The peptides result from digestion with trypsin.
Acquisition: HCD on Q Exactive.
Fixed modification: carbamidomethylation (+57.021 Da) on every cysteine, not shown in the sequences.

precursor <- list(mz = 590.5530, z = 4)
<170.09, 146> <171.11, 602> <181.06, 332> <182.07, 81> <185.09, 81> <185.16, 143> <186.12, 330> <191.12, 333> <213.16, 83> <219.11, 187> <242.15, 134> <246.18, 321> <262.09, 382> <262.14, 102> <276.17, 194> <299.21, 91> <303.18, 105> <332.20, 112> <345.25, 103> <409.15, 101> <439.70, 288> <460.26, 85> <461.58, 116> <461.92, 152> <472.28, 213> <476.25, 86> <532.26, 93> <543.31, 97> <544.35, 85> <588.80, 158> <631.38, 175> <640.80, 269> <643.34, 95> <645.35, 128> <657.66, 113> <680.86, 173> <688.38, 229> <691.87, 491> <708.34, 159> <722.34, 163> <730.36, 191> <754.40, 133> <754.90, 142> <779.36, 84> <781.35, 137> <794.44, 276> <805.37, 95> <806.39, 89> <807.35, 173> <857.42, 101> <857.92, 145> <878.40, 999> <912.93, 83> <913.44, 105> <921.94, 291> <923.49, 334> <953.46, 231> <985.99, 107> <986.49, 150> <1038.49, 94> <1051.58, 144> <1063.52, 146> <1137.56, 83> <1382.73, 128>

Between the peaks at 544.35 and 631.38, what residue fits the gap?
Peak-to-peak difference 87.03; matches serine (S), residue mass 87.03.

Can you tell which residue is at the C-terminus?
K, lysine.

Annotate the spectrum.
y2 +VK	246.18
y3 +V	345.25
y5 +AQ	544.35
y6 +S	631.38
y7 +Y	794.44
y8 +E	923.49
y9 +K	1051.58
y11^2+ +SF	643.34
y12 +P	1382.73
y12^2+	691.87
y12^3+	461.58
y15^2+ +DSE	857.42
y16^2+ +E	921.94
y17^2+ +K	985.99
y17^3+	657.66
y19^3+ +AF	730.36
b2 +AV	171.11
b3 +A	242.15
y16-H2O^2+	912.93
int. PSFK	460.26
int. AFKE	476.25
y12^3+ 13C	461.92
y15^2+ 13C	857.92
y16-H2O^2+ 13C	913.44
y17^2+ 13C	986.49

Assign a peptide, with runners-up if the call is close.
AVAFKEDSEPSFKEYSAQVVK
Probability correct: 0.99

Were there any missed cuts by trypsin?
Uncut after K5 and K13; total 2.

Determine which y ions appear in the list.
y2, y3, y5, y6, y7, y8, y9, y11, y12, y15, y16, y17 and y19.

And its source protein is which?
Serine hydroxymethyltransferase (glyA, B5Y8G6, Coprothermobacter proteolyticus), residues 269 to 289.